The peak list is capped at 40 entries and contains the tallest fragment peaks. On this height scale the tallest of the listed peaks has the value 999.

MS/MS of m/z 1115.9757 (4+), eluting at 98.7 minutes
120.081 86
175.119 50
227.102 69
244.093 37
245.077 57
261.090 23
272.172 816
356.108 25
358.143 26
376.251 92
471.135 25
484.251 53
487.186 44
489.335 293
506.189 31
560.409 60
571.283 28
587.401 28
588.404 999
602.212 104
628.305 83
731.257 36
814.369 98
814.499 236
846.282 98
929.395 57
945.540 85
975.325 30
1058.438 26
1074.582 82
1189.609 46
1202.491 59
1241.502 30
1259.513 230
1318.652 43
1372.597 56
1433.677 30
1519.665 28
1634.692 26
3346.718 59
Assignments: 120.081 -> immonium F, 175.119 -> y1+, 227.102 -> int. PE, 244.093 -> int. NE, 245.077 -> int. ED, 261.090 -> int. EM, 272.172 -> y2+, 358.143 -> int. PEM, 376.251 -> b1+, 484.251 -> y4+, 487.186 -> int. PEME, 489.335 -> b2+, 506.189 -> int. NEFD, 560.409 -> a3+, 571.283 -> y5+, 588.404 -> b3+, 602.212 -> int. PEMED, 628.305 -> y6+, 731.257 -> int. PEMEDE, 814.369 -> y8+, 814.499 -> b5+, 929.395 -> y9+, 945.540 -> b6+, 1058.438 -> y10+, 1074.582 -> b7+, 1189.609 -> b8+, 1202.491 -> y12+, 1241.502 -> y13-H2O+, 1259.513 -> y13+, 1318.652 -> b9+, 1372.597 -> y14+, 1433.677 -> b10+, 1519.665 -> y15+, 1634.692 -> y16+
ID: (+304.21)-ALVPEMEDEDEEDDSEDAINEFDFLGSGEDGEGSPDPR
P(correct): 0.99
Error: +0.2 ppm; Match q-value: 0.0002

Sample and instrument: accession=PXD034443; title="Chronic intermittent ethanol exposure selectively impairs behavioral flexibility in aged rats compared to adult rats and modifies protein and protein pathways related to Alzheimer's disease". Species of origin: Rattus norvegicus. Sample details: material: hippocampus; time: aged (70 weeks old at start); tmt mix: ethanol gavage and water gavage rats; fraction: 24. Digestion enzyme: trypsin. Tandem mass spectra were obtained on Q Exactive HF.